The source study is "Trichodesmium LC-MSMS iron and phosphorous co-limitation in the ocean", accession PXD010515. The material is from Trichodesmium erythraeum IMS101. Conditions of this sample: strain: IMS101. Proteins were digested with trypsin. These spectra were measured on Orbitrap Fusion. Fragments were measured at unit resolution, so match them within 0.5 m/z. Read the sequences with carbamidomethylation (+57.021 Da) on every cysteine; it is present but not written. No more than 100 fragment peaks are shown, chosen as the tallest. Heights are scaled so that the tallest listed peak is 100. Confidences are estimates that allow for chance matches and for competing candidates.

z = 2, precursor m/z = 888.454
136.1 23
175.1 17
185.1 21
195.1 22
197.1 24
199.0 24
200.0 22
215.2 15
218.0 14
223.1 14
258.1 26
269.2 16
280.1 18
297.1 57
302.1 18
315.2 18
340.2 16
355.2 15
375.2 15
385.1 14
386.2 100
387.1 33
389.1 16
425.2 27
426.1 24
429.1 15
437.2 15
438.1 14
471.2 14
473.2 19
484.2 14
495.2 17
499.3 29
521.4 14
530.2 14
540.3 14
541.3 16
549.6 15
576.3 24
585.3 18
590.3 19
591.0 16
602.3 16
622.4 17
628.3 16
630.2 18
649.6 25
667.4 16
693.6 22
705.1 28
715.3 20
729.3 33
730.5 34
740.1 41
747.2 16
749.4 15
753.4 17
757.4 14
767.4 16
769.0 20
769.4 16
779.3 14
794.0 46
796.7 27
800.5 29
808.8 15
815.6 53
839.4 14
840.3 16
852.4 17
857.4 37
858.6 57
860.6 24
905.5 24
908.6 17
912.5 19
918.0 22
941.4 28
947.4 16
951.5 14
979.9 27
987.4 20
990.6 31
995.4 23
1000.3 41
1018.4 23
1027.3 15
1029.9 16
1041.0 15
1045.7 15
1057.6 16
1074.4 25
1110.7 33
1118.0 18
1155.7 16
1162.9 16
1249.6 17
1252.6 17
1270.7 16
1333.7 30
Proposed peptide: QGQEPVM(ox)IQSYLPAAK
Chance of being right: 90%
Elemental formula: C78H126N20O25S
Protein's organism: Trichodesmium erythraeum
Order not fixed by the main ion series: Q1-E4, V6-M7, I8-Q9, S10-Y11, P13-A14, A15-K16
Identified fragments:
136.1 → Imm-Y
218.0 → y2
297.1 → b3-NH3
386.2 → y4
387.1 → y4 M+1
425.2 → b4-H2O
499.3 → y5
540.3 → b5
622.4 → b6-NH3
667.4 → y12(2+)
749.4 → y7
769.4 → b7-NH3
990.6 → y9
1027.3 → b9
1333.7 → y12